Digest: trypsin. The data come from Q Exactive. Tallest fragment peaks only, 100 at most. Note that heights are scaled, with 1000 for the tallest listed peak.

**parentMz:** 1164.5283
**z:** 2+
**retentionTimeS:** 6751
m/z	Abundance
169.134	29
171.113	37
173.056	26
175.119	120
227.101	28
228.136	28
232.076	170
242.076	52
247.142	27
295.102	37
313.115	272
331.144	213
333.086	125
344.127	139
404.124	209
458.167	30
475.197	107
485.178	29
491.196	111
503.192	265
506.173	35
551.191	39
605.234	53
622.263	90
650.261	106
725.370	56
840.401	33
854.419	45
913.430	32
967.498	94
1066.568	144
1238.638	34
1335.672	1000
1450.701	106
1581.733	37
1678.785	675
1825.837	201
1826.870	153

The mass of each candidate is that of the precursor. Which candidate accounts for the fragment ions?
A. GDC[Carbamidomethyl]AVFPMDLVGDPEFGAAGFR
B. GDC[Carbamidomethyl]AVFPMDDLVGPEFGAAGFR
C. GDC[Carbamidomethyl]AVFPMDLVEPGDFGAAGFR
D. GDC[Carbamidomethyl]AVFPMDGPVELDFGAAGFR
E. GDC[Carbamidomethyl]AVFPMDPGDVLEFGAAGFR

Candidate E: GDC[Carbamidomethyl]AVFPMDPGDVLEFGAAGFR.

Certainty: high, 99%
Identified fragments: 175.119 (y1+), 725.370 (y7+), 854.419 (y8+), 967.498 (y9+), 1066.568 (y10+), 1335.672 (y13+), 1450.701 (y14+), 1581.733 (y15+), 1678.785 (y16+), 1825.837 (y17+), 913.430 (y17++), 173.056 (b2+), 333.086 (b3+), 404.124 (b4+), 503.192 (b5+), 650.261 (b6+), 485.178 (b5-H2O+), 475.197 (a5+), 622.263 (a6+), 171.113 (internal AV), 232.076 (internal C[Carbamidomethyl]A), 247.142 (internal VF), 331.144 (internal C[Carbamidomethyl]AV), 344.127 (internal PMD), 491.196 (internal FPMD)